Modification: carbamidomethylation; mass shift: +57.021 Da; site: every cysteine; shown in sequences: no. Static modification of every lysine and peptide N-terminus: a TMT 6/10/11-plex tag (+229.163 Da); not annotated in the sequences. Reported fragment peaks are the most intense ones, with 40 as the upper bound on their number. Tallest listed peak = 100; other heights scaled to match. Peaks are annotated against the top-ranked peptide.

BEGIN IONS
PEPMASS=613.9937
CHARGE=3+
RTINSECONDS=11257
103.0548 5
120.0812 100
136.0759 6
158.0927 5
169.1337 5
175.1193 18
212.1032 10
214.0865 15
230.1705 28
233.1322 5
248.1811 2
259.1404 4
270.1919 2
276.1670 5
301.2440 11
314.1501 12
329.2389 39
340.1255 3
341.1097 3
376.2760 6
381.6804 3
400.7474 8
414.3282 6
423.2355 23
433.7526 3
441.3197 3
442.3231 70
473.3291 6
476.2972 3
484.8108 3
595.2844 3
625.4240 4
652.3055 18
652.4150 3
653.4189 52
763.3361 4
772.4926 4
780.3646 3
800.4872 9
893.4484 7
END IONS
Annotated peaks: 175.1193 (y1), 276.1670 (y2), 423.2355 (y3), 595.2844 (y5), 652.3055 (y6), 780.3646 (y7), 893.4484 (y8), 329.2389 (b1), 442.3231 (b2), 653.4189 (b4), 800.4872 (b5), 158.0927 (y1-NH3), 259.1404 (y2-NH3), 763.3361 (y7-NH3), 381.6804 (y7-H2O 2+), 301.2440 (a1), 414.3282 (a2), 625.4240 (a4), 772.4926 (a5), 212.1032 (PN internal), 120.0812 (immonium F), 230.1705 (cleaved tag)
Best hit: VIPNFM[+15.9949]LQGGDFTR
Chance of being right: 99%
PTMs: oxidation on M6
Monoisotopic mass: 1838.9552 Da
Explained intensity: 82%
Bond coverage: 11 of 13
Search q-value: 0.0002
Neutral mass: 1838.959 Da
Order not fixed by the main ion series: P3-N4, G10-D11

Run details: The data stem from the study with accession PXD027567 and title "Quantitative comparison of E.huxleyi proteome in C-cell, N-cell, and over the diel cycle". The biological material was derived from Emiliania huxleyi. Digestion of the proteins employed trypsin. Fragmentation was carried out by HCD, with Q Exactive HF as the instrument.